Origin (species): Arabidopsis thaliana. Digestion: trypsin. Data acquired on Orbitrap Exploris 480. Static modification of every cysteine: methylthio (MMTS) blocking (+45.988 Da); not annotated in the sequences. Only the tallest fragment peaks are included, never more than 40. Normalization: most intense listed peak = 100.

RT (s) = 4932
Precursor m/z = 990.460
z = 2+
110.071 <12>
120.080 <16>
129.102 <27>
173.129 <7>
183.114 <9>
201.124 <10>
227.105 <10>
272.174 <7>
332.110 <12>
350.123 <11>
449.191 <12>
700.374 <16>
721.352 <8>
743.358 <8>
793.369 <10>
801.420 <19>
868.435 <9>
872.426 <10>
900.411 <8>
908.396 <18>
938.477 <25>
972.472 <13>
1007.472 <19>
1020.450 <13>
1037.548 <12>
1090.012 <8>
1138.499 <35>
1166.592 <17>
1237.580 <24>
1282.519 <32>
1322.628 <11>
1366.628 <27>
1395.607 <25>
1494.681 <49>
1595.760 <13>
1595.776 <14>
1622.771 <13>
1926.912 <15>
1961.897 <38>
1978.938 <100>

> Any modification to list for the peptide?
No, none to report.

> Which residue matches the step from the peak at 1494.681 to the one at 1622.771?
Observed 128.090, residue mass 128.095, matched to lysine (K).

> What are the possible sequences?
{"EDLKQEVMVDLVEQCR": "90%"}

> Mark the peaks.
{"b12++": 700.374, "b6": 743.358, "y6": 793.369, "y14++": 868.435, "y7": 908.396, "y8": 1007.472, "y9": 1138.499, "y10": 1237.580, "y11": 1366.628, "y12": 1494.681, "y13": 1622.771}

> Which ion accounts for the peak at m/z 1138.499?
The ion observed at m/z 1138.499 is y9. It represents the last 9 residues (MVDLVEQCR), charge 1+.